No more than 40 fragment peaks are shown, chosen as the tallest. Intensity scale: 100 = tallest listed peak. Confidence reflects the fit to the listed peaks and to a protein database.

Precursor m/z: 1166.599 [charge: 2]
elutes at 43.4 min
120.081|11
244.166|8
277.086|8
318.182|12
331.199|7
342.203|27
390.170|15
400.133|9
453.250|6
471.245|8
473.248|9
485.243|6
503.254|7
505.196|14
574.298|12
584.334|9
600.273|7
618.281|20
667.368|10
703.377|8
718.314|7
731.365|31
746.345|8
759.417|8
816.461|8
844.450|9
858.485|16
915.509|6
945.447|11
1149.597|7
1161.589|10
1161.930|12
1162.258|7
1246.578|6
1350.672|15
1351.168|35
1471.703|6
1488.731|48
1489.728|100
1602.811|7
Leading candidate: ILDIEM[Oxidation]IPENGFELEELSPK
Match confidence: fairly confident
Not ruled out: none
Calculated monoisotopic mass: 2331.1556 Da
Matched intensity: 40%
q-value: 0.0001
Source protein: S-adenosylmethionine synthase (mat, P0CW63)
Position in protein: 359-378
Taxon: Methanococcus maripaludis
Precursor neutral mass: 2331.183 Da
Peak labels:
- 120.081: immonium F
- 244.166: y2+
- 331.199: y3+
- 342.203: b3+
- 390.170: int IEM[Oxidation]
- 471.245: int LDIE
- 503.254: int IEM[Oxidation]I
- 505.196: int DIEM[Oxidation]
- 584.334: b5+
- 667.368: b6-CH4SO+
- 703.377: a6+
- 731.365: b6+
- 816.461: a7+
- 844.450: b7+
- 1471.703: y13-NH3+
- 1488.731: y13+

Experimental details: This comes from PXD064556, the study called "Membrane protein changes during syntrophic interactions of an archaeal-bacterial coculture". Species listed for the study: Nitratidesulfovibrio vulgaris str. Hildenborough and Methanococcus maripaludis S2. Sample conditions: treatment: monoculture; material: whole cells; medium: CCMA medium, anaerobic, 37 °C; time: stationary phase. Protease: trypsin. Acquired on Orbitrap Exploris 480 with HCD.